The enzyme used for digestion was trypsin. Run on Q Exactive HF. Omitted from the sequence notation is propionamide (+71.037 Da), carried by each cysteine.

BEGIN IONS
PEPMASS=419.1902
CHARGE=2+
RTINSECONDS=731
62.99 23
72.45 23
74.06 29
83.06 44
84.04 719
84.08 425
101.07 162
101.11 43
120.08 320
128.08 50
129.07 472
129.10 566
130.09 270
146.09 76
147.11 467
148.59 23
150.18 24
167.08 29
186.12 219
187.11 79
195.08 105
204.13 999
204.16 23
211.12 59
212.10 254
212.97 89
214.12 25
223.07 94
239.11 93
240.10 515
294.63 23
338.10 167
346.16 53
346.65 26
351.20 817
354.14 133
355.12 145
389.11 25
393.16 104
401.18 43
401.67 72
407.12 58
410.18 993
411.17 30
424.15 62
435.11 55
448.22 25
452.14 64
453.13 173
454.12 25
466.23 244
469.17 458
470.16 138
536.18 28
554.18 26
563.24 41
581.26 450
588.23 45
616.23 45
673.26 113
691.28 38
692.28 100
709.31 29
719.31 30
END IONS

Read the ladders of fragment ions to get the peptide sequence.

Precursor: m/z 419.1902; charge: 2+; neutral mass: 836.366 Da.

The y series goes from the C-terminus, and its starting value is water plus a proton (19.018):
y1 147.11: +128.09 = K
y2 204.13: +57.02 = G
y3 351.20: +147.07 = F
y4 466.23: +115.03 = D
y5 581.26: +115.03 = D
y6 709.31: +128.05 = Q
What is left from the last y ion to MH+: 128.06 = Q

The matched sequence, QQDDFGK, has a theoretical mass of 836.366 Da.

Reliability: 99%
Labelled peaks:
84.04: Imm-Q-NH3
84.08: Imm-K-NH3
101.07: a1
101.11: Imm-K
120.08: Imm-F
129.10: y1-H2O
130.09: y1-NH3
147.11: y1
186.12: y2-H2O
187.11: y2-NH3
204.13: y2
239.11: b2-H2O
240.10: b2-NH3
346.16: y6-H2O++
346.65: y6-NH3++
351.20: y3
354.14: b3-H2O
355.12: b3-NH3
410.18: p-H2O++
448.22: y4-H2O
466.23: y4
469.17: b4-H2O
563.24: y5-H2O
581.26: y5
616.23: b5-H2O
673.26: b6-H2O
709.31: y6